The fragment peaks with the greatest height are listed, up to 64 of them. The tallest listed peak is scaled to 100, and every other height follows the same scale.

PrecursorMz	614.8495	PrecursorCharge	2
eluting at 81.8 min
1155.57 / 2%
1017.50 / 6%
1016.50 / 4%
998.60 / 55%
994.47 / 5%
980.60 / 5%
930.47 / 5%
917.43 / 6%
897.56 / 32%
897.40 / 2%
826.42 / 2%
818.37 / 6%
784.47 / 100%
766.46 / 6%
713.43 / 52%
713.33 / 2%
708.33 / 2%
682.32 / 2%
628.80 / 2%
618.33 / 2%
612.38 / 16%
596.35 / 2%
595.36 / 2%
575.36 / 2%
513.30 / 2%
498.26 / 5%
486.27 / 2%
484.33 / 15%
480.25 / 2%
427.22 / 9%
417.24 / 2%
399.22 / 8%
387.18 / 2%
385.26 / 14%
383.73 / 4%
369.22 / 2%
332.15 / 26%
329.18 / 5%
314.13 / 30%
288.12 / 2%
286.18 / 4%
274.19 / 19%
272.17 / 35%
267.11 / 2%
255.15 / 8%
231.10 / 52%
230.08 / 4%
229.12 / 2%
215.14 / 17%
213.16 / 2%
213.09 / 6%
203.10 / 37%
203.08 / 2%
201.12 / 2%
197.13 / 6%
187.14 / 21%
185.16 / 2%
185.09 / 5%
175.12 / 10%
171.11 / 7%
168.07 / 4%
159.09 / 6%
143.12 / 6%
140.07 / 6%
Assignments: y1 175.12 | int(VI-CO) 185.16 | int(TI-CO) 187.14 | int(TI-H2O) 197.13 | a2 203.10 | b2-H2O 213.09 | int(VI) 213.16 | int(TI) 215.14 | b2 231.10 | y2-NH3 255.15 | y2 272.17 | int(TIA) 286.18 | b3-H2O 314.13 | int(TQV) 329.18 | b3 332.15 | y7-H2O++ 383.73 | y3 385.26 | b4-H2O 427.22 | y4 484.33 | b5-H2O 498.26 | y5 612.38 | y6 713.43 | y7-H2O 766.46 | y7 784.47 | y8 897.56 | y9-H2O 980.60 | y9 998.60
Match: TETIATQVIPR - 99%
Calculated monoisotopic mass: 1227.6823 Da | Mass error: +1.7 ppm | Share of listed intensity explained: 81% | Cleavages seen: 9 of 10 | Organism: Bdellovibrio bacteriovorus | Measured neutral mass: 1227.684 Da | Stretches of unproven order: T1-E2

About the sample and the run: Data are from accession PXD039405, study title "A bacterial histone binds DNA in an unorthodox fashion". Sample conditions: organism: Bdellovibrio bacteriovorus; material: cells; extract: whole cell extract; method: Q Exactive, HCD, 120 min gradient. The digesting enzyme was trypsin. Peptide fragmentation: HCD.